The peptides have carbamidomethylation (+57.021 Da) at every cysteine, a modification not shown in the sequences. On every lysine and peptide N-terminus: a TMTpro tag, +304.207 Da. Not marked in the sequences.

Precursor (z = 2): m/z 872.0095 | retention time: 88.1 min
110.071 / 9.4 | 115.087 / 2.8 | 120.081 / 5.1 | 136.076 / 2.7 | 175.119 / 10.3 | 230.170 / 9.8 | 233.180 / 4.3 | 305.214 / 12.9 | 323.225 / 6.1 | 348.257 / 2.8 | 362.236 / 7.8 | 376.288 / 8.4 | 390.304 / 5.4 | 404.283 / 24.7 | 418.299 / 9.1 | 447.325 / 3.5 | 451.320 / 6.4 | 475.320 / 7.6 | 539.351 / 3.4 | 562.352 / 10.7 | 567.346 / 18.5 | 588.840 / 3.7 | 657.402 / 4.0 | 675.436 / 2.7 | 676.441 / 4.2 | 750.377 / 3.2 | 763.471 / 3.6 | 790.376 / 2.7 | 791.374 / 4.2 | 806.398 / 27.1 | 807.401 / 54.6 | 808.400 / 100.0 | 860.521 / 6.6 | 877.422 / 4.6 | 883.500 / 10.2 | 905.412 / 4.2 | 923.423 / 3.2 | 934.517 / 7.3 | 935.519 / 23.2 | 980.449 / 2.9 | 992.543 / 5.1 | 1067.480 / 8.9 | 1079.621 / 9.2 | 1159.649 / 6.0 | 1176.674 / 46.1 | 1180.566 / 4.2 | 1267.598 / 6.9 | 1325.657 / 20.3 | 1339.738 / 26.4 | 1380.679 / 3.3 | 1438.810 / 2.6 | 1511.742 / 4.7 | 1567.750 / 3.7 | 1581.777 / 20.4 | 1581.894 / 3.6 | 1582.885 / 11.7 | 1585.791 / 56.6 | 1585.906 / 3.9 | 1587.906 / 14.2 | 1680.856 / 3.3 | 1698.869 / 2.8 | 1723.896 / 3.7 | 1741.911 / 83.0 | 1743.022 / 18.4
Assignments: immonium Y at 136.076 | y1+ at 175.119 | whole tag at 305.214 | a1+ at 376.288 | b1+ at 404.283 | a2+ at 539.351 | b2+ at 567.346 | y10++ at 588.840 | y5+ at 657.402 | b5+ at 860.521 | y7+ at 883.500 | y9+ at 1079.621 | y10-NH3+ at 1159.649 | y10+ at 1176.674 | y11+ at 1339.738 | prec+ at 1743.022
Sequence: VYPPVPEQLQLR [0.99]
Intensity explained: 26% | Bonds covered: 6 of 11 | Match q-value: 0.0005 | Taxon: Rattus norvegicus | Observed mass: 1742.004 Da | Order not fixed by the main ion series: P4-V5, P6-E7, Q8-L11

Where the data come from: Source organism: Rattus norvegicus. Conditions of this sample: material: hippocampus; time: young adult (8 weeks old at start); tmt mix: ethanol gavage and water gavage rats; fraction: 7. The proteins were cleaved with trypsin. Mass spectrometer used: Q Exactive HF.